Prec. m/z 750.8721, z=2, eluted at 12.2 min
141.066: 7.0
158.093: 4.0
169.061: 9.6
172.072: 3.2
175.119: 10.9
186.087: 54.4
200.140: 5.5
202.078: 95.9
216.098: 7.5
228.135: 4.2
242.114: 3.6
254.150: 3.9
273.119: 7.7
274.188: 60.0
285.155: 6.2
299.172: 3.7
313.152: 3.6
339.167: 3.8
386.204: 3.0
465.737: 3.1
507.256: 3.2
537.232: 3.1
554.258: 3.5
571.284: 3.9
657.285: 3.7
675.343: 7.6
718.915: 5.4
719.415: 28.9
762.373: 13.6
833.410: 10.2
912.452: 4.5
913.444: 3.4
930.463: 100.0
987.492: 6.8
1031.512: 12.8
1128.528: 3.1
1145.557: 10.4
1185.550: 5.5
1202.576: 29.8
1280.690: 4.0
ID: ANIGNTPASSQADVR [0.99]
Modifications: none | Molecular formula: C60H101N21O24 | Error: -2.1 ppm | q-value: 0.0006 | Source protein: RagB/SusD family nutrient uptake outer membrane protein (EU348_03055, A0A411DIM2) | Protein positions: 402-416 | Neutral mass: 1499.730 Da | Stretches of unproven order: A1-N2, Q11-D13
Interpreted peaks: 158.093 (a2), 169.061 (b2-NH3), 172.072 (GN internal), 175.119 (y1), 186.087 (b2), 200.140 (NI-CO internal), 216.098 (NT internal), 228.135 (NI internal), 273.119 (GNT internal), 274.188 (y2), 285.155 (NIG internal), 299.172 (b3), 313.152 (NTP internal), 339.167 (b4-NH3), 386.204 (IGNT internal), 465.737 (y9²⁺), 507.256 (y10-H2O²⁺), 554.258 (b6-NH3), 571.284 (b6), 675.343 (y6), 762.373 (y7), 833.410 (y8), 912.452 (y9-H2O), 913.444 (b10), 930.463 (y9), 1031.512 (y10), 1128.528 (y11-NH3), 1145.557 (y11), 1185.550 (y12-NH3), 1202.576 (y12)

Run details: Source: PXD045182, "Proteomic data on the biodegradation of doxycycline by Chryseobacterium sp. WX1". Sample species: Chryseobacterium sp. P567. Protein digestion was performed with trypsin. Data were collected with HCD fragmentation on Orbitrap Exploris 480.